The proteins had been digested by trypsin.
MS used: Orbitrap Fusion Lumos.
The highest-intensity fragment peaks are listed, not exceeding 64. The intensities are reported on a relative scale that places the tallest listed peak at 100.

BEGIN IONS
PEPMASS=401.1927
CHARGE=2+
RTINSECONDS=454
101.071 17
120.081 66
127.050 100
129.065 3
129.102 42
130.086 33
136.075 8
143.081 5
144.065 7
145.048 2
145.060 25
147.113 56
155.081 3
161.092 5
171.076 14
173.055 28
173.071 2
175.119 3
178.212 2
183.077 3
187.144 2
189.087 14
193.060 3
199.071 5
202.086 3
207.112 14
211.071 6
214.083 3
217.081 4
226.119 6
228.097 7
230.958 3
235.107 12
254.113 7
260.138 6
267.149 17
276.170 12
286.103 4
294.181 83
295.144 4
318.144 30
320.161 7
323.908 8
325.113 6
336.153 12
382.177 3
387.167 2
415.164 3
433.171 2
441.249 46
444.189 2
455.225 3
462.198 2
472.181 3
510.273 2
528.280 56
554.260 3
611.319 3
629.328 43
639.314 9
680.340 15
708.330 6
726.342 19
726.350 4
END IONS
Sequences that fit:
1. GDTSFFK, secure
Modifications: none
Chemical formula: C37H52N8O12
Theoretical neutral mass: 800.3705 Da
Precursor error: +0.5 ppm
Share of listed intensity explained: 70%
Bonds covered: 5 of 6
Neutral mass: 800.371 Da
Stretches of unproven order: G1-D2
Peak labels: 147.11 is y(1)+, 294.18 is y(2)+, 441.25 is y(3)+, 528.28 is y(4)+, 629.33 is y(5)+, 173.06 is b(2)+, 129.10 is y(1)-H2O+, 130.09 is y(1)-NH3+, 276.17 is y(2)-H2O+, 510.27 is y(4)-H2O+, 611.32 is y(5)-H2O+, 726.34 is y(6)-H2O+, 145.06 is a(2)+, 161.09 is TS-CO internal, 171.08 is TS-H2O internal, 189.09 is TS internal, 199.07 is DT-H2O internal, 207.11 is SF-CO internal, 217.08 is DT internal, 235.11 is SF internal, 267.15 is FF-CO internal, 295.14 is FF internal, 318.14 is TSF-H2O internal, 336.15 is TSF internal, 382.18 is SFF internal, 120.08 is immonium F